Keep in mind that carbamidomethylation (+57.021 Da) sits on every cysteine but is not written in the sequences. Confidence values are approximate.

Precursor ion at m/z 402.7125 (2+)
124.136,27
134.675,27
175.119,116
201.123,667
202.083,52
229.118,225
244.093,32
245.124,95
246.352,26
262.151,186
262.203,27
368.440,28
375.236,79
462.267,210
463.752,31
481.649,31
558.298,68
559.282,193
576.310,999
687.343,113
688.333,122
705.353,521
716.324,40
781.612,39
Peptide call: VENSISR
Posterior probability: 99%
Mods: none
Formula: C32H57N11O13
Calculated mass: 803.4137 Da
Error: -4.1 ppm
Intensity explained: 93%
Residues the ladder does not order: none
Fragment assignments: {"576.310": "y5", "201.123": "a2", "705.353": "y6", "229.118": "b2", "462.267": "y4", "559.282": "y5-17", "262.151": "y2", "688.333": "y6-17", "175.119": "y1", "687.343": "y6-18", "245.124": "y2-17", "375.236": "y3", "558.298": "y5-18", "202.083": "int NS", "244.093": "int EN"}

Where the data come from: The sample was digested using trypsin. Measured on Q Exactive.